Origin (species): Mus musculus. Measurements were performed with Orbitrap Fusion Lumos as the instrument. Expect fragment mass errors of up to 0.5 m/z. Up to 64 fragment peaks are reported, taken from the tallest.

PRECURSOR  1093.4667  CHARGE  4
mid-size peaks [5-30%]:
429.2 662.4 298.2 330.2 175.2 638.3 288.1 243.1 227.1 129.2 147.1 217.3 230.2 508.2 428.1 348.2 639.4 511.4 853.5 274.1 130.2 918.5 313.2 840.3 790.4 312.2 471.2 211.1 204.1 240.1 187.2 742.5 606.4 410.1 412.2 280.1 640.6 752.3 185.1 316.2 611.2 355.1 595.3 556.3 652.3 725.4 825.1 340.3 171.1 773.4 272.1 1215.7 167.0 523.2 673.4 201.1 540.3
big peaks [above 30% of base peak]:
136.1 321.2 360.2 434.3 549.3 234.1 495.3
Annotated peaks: none made
Candidates, best first: no peptide assigned
Precursor neutral mass: 4369.838 Da